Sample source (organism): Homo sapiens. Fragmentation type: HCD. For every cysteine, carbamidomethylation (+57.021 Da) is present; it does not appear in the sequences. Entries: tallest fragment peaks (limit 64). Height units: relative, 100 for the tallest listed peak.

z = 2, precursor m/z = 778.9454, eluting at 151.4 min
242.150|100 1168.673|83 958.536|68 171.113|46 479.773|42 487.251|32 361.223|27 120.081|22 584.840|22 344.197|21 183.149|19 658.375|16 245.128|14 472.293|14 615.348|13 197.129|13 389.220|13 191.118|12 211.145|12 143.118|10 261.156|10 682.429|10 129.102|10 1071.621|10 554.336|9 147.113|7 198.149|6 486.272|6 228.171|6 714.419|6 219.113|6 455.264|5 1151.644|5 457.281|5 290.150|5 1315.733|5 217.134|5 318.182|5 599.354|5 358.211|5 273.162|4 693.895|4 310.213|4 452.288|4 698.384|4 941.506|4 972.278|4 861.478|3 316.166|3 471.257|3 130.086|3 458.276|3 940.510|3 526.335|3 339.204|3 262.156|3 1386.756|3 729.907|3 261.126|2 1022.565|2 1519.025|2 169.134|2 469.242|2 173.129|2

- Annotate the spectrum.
  242.150	b3
1168.673	y10
958.536	y8
171.113	b2
479.773	y8++
487.251	y4
361.223	a4
120.081	Imm-F
584.840	y10++
344.197	internal PFV
183.149	internal PL-CO
658.375	y11++
245.128	internal FP
472.293	internal PFVK
615.348	y5
389.220	b4
191.118	internal AF-CO
211.145	internal PL
143.118	a2
261.156	y2
682.429	internal PLPFVK
129.102	y1-H2O
1071.621	y9
554.336	internal PLPFV
147.113	y1
486.272	b5
228.171	internal VK
714.419	y6
219.113	internal AF
455.264	internal FPLP
1151.644	y10-NH3
457.281	internal LPFV
290.150	internal AAF
1315.733	y11
217.134	internal FP-CO
599.354	b6
358.211	internal FPL
693.895	y12++
698.384	internal PFVKPE
941.506	y8-NH3
861.478	y7
316.166	internal AFP
471.257	y8-NH3++
130.086	y1-NH3
458.276	a5
469.242	y4-H2O

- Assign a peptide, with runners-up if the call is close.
  1. VAAFPLPFVKPENK [0.99]

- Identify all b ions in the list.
  b2, b3, b4, b5 and b6.

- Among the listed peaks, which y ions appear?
  y1, y2, y4, y5, y6, y7, y8, y9, y10, y11 and y12.

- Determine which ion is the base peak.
  m/z 242.150 is assigned as b3, that is, the first 3 residues (VAA), charge 1+.